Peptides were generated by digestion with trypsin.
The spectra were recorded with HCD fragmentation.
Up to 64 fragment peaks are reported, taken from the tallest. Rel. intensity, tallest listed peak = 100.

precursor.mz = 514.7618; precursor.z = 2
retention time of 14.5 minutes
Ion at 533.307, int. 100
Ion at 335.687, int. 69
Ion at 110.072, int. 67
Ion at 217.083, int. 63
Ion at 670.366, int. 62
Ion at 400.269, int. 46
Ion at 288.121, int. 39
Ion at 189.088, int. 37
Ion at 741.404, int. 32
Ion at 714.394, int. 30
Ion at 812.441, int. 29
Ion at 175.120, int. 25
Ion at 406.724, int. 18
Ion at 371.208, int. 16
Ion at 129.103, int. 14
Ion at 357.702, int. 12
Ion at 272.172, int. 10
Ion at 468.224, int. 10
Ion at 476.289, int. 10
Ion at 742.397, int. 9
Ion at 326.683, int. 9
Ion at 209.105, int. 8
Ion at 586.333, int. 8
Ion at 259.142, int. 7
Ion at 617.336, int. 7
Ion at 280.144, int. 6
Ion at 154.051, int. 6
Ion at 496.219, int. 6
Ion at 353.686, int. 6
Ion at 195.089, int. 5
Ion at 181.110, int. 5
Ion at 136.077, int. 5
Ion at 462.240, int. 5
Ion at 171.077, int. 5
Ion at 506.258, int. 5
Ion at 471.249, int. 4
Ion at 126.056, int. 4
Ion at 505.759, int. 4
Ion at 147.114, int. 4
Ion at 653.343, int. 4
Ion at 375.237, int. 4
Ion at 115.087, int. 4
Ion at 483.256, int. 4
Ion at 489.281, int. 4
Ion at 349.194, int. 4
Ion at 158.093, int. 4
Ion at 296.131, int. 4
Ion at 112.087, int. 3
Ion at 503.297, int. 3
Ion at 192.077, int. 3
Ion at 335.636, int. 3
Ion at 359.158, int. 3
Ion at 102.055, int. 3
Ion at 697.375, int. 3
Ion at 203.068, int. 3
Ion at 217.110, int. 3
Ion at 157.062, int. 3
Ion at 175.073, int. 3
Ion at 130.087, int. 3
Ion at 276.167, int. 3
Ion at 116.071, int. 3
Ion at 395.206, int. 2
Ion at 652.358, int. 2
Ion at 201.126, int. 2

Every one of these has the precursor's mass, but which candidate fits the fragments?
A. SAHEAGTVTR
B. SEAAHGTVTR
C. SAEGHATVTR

Final answer: B, SEAAHGTVTR. Ion matches (b and y): 8 for A, 16 for B and 8 for C.

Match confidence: firm
Annotation:
m/z 175.12: y1
m/z 276.17: y2
m/z 375.24: y3
m/z 476.29: y4
m/z 533.31: y5
m/z 670.37: y6
m/z 335.69: y6++
m/z 741.40: y7
m/z 371.21: y7++
m/z 812.44: y8
m/z 406.72: y8++
m/z 471.25: y9++
m/z 217.08: b2
m/z 288.12: b3
m/z 359.16: b4
m/z 496.22: b5
m/z 158.09: y1-NH3
m/z 259.14: y2-NH3
m/z 652.36: y6-H2O
m/z 653.34: y6-NH3
m/z 326.68: y6-H2O++
m/z 462.24: y9-H2O++
m/z 189.09: a2
m/z 468.22: a5
m/z 505.76: precursor-H2O++
m/z 181.11: int AH-CO
m/z 195.09: int HG
m/z 201.13: int TV
m/z 209.11: int AH
m/z 280.14: int AAH
m/z 395.21: int HGTV
m/z 102.06: immonium E
m/z 110.07: immonium H
m/z 112.09: immonium R-NH3
m/z 506.26: precursor-H2O++ iso1